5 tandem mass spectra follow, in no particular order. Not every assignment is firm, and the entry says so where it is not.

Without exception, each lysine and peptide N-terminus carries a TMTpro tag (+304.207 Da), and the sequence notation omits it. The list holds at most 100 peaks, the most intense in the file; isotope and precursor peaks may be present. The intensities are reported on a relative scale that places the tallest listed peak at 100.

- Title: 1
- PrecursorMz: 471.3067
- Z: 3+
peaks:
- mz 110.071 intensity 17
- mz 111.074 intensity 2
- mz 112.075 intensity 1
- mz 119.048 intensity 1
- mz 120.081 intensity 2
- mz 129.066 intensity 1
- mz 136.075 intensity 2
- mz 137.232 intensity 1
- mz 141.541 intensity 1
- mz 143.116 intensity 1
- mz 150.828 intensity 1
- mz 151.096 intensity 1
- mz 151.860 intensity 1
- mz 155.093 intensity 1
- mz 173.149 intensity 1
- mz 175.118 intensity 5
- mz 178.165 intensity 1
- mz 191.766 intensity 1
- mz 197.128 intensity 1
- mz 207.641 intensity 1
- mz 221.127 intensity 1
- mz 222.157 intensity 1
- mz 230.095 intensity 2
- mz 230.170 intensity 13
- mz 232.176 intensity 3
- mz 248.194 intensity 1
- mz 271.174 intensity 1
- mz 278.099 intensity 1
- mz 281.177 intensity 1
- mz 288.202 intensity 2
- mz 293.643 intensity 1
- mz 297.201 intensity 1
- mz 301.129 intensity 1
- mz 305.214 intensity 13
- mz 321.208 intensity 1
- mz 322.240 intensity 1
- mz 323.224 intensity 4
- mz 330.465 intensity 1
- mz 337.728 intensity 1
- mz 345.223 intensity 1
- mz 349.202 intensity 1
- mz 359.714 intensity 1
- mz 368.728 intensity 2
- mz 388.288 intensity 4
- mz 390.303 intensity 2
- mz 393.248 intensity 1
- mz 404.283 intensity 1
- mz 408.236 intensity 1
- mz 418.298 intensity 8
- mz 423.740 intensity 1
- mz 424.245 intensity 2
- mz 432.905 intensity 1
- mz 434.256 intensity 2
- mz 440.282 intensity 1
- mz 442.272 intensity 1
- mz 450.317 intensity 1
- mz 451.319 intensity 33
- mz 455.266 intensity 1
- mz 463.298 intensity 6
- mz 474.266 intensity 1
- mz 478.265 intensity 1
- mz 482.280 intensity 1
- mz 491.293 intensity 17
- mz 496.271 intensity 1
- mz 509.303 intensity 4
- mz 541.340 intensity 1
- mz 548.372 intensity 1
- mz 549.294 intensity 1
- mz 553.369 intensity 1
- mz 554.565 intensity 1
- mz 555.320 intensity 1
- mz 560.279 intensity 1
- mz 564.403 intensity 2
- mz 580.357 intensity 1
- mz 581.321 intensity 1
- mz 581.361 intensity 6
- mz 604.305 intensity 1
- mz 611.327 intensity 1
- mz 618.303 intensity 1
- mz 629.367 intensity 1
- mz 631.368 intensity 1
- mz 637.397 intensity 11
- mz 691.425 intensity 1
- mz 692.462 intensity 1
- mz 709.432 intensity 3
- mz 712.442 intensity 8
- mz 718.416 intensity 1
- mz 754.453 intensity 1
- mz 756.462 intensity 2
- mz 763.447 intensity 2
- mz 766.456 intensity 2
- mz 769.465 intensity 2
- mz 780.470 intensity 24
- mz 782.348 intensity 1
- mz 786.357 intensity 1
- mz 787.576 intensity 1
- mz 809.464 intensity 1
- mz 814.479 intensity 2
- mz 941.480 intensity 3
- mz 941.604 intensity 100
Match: unidentified

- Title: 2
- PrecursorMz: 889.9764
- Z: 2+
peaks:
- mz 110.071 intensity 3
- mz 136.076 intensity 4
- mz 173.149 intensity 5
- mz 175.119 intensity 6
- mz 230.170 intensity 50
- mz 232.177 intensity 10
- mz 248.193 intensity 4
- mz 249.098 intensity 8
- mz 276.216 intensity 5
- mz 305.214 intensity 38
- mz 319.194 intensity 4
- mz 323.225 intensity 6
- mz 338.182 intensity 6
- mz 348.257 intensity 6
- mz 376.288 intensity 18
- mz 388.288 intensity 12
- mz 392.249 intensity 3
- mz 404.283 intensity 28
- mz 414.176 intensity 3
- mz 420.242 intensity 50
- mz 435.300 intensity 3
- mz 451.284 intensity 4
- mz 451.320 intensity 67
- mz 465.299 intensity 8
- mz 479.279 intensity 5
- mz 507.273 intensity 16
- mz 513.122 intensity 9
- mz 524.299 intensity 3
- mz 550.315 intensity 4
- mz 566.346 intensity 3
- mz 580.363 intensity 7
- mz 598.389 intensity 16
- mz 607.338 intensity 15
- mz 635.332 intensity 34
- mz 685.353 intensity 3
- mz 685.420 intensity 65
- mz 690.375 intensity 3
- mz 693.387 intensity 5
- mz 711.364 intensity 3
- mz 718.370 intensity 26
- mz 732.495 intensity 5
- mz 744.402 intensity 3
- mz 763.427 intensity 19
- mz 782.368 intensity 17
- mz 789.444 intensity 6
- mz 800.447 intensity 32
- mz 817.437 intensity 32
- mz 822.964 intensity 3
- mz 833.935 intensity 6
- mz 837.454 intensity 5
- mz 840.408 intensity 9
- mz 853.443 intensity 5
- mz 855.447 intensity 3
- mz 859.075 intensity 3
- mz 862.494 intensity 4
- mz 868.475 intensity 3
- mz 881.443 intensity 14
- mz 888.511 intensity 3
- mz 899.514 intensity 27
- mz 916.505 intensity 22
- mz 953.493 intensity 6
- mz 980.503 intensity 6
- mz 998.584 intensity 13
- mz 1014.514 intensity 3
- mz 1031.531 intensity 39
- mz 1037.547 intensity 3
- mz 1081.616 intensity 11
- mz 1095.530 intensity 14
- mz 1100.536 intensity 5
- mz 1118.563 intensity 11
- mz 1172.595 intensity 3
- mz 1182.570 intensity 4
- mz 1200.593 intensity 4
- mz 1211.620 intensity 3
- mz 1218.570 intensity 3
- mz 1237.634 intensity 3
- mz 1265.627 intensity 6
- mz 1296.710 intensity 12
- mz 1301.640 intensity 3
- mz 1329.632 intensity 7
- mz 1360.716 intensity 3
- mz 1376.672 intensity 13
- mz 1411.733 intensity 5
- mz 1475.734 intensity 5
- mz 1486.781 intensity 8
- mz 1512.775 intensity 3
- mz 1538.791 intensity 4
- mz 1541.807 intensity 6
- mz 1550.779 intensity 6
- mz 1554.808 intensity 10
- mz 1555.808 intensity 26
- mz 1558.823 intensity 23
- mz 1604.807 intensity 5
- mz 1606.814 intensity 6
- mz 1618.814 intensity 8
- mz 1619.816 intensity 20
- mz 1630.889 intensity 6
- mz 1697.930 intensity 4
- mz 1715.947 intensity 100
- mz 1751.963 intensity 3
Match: not identified

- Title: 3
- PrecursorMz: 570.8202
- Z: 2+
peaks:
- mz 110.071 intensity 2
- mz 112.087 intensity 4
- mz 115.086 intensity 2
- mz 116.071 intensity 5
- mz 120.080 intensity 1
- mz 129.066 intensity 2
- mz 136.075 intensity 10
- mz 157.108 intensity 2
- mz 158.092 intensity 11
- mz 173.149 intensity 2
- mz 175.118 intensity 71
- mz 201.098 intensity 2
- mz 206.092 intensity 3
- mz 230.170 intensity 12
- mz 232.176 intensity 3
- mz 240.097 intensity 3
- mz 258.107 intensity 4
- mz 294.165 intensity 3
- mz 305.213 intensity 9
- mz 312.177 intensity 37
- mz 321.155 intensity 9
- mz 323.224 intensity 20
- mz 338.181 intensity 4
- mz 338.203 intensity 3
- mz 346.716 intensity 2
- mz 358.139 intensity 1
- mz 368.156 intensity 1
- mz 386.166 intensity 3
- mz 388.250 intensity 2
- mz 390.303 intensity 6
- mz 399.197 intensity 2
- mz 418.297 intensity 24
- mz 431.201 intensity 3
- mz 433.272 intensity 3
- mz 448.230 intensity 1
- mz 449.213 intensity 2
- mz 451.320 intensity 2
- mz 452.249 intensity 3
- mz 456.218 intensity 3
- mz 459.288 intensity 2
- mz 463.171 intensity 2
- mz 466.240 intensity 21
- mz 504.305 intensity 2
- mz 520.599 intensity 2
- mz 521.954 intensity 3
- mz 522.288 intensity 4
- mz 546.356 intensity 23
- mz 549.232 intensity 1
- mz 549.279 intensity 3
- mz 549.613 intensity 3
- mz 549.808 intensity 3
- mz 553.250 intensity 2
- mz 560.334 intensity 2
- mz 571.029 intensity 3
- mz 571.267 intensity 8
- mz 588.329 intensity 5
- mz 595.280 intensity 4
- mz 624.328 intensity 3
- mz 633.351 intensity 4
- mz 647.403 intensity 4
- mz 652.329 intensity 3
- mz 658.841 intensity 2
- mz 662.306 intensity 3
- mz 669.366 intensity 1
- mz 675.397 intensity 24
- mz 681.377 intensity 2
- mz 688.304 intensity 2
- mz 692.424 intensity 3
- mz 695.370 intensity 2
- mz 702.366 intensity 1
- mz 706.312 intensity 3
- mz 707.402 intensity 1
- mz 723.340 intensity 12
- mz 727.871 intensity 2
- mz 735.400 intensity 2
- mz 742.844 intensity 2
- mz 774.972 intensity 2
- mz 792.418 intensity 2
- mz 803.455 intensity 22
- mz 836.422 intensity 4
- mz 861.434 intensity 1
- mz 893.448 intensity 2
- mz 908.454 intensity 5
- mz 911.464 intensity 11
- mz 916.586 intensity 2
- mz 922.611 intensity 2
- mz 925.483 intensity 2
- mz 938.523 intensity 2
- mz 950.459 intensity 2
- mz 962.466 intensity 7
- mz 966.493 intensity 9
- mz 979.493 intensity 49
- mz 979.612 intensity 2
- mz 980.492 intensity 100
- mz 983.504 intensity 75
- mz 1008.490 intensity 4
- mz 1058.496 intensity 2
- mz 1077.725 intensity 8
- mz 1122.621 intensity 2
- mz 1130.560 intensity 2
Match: unassigned

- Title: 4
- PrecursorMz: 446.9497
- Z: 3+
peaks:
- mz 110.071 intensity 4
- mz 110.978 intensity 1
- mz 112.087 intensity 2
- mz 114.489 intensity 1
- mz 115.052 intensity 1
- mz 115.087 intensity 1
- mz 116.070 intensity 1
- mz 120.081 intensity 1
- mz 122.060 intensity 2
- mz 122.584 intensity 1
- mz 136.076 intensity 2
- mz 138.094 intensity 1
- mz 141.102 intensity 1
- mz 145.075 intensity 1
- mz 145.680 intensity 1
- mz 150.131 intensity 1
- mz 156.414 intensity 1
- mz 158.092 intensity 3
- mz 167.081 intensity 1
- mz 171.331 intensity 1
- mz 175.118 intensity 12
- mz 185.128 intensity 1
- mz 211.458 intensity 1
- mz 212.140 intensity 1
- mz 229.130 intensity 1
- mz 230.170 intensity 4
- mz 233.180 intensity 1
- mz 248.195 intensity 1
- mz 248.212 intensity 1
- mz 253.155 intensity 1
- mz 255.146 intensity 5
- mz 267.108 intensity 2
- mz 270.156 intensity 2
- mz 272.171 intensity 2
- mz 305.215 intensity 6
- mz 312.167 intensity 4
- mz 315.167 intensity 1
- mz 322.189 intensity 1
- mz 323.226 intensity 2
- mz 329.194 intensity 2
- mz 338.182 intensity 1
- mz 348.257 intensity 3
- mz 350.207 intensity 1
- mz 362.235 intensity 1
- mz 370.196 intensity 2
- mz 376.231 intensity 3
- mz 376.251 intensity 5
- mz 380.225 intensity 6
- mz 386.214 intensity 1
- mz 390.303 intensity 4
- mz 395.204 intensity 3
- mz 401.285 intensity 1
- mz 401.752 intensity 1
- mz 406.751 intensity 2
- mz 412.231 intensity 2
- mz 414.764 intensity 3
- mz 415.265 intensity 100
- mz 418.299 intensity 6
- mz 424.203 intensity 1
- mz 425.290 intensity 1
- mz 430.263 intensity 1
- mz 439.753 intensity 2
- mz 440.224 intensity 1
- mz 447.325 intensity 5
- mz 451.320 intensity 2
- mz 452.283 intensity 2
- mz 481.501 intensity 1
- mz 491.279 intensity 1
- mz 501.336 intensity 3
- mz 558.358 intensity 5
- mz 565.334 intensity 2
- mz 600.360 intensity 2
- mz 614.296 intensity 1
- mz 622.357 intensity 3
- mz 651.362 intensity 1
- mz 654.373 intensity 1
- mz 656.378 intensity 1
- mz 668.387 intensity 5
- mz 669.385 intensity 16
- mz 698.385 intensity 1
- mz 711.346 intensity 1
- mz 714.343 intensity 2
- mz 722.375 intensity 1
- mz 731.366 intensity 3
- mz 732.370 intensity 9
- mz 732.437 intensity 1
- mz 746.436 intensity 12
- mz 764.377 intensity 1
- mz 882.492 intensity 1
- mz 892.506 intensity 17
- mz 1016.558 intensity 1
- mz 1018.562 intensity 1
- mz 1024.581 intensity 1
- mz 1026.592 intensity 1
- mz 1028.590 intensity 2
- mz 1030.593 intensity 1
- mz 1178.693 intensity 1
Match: none found

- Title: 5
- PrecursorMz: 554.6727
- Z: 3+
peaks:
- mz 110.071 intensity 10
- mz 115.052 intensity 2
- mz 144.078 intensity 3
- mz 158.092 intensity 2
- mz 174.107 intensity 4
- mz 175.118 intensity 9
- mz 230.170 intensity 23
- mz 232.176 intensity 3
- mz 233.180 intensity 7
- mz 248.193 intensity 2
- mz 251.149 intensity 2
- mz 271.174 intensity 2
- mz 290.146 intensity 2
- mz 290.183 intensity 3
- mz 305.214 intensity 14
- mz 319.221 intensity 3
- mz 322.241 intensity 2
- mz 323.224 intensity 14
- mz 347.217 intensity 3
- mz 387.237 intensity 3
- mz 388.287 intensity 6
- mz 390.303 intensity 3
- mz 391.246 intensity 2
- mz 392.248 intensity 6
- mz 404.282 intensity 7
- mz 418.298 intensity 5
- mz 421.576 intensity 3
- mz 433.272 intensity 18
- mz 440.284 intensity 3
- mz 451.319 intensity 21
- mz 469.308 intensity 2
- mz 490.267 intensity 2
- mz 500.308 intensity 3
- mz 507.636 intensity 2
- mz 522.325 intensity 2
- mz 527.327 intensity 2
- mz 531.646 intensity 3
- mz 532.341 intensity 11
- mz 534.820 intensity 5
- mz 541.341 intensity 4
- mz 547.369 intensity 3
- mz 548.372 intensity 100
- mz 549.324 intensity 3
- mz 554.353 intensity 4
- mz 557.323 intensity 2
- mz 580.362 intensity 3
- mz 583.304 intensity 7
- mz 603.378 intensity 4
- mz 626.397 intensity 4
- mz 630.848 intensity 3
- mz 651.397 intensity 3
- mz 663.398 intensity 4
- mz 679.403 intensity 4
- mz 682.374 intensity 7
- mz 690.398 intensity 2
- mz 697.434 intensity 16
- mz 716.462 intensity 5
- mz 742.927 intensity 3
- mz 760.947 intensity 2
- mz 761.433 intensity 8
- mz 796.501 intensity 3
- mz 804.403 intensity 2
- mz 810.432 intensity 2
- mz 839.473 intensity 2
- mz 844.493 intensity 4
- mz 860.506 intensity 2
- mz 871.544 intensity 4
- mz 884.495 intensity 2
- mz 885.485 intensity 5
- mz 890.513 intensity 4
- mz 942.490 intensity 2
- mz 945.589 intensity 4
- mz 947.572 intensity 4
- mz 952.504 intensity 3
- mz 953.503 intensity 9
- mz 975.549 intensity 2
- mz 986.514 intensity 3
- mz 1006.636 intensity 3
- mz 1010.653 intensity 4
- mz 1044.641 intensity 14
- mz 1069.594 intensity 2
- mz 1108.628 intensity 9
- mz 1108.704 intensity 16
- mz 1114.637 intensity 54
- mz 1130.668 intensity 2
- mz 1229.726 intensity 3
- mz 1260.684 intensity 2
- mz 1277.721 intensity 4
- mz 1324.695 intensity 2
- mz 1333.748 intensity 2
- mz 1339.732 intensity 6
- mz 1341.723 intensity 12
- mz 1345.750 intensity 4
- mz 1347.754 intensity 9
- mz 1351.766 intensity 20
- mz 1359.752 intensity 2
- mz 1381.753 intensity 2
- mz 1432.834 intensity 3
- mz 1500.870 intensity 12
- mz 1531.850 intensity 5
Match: unknown

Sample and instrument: Sample from Mus musculus. Proteolysis was carried out with trypsin. Source instrument: Orbitrap Fusion Lumos.